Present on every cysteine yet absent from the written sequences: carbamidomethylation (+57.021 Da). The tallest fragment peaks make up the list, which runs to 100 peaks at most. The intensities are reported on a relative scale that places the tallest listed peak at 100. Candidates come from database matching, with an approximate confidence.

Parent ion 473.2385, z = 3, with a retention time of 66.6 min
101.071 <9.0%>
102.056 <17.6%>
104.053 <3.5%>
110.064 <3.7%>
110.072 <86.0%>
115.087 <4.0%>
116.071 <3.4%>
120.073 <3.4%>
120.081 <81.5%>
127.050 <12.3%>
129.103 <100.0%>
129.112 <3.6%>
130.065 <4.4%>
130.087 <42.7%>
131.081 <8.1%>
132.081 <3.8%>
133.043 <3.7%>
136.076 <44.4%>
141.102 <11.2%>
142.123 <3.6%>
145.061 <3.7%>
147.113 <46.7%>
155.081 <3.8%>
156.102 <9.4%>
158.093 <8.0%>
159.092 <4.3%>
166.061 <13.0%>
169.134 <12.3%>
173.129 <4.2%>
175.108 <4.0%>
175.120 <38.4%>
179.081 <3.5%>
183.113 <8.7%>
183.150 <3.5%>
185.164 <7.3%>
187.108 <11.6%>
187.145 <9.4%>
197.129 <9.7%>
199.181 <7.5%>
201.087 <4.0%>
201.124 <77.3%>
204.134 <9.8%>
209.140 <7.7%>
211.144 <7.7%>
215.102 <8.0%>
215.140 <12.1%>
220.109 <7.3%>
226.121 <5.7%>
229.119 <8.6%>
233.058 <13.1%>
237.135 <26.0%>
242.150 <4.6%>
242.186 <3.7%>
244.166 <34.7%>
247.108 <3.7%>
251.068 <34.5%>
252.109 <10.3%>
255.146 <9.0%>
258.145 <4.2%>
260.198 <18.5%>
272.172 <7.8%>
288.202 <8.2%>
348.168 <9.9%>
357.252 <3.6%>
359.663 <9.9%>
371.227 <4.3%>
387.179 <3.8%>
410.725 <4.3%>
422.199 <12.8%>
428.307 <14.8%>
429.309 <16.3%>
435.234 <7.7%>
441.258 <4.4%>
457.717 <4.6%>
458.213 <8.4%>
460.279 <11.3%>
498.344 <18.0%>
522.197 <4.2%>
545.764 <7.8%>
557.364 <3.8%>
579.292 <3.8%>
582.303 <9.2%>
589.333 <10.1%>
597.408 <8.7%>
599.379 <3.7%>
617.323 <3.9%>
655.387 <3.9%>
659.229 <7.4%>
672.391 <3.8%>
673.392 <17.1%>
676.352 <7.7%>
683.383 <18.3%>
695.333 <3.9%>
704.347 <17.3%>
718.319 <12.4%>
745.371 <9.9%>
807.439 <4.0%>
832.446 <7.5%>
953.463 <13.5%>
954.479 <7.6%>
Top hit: N[Deamidated]IVHNYSEAEIK
Est. probability: 99%
Could also be: none
Modifications: deamidation on N1 | Monoisotopic mass: 1416.6885 Da | Precursor error: +3.6 ppm
Peak labels:
  102.056 Imm-E
  110.072 Imm-H
  129.103 y1-H2O
  130.087 y1-NH3
  136.076 Imm-Y
  147.113 y1
  201.124 a2
  229.119 b2
  242.186 y2-H2O
  260.198 y2
  371.227 y3-H2O
  460.279 y4
  545.764 y9^2+
  579.292 b5
  676.352 y6
  953.463 y8

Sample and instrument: The sample is from Homo sapiens. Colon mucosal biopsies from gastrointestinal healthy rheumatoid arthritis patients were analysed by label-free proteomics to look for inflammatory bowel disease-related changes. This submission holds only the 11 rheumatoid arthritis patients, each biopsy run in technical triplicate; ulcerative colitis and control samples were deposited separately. Digestion of the proteins employed trypsin. The experiment used HCD for fragmentation.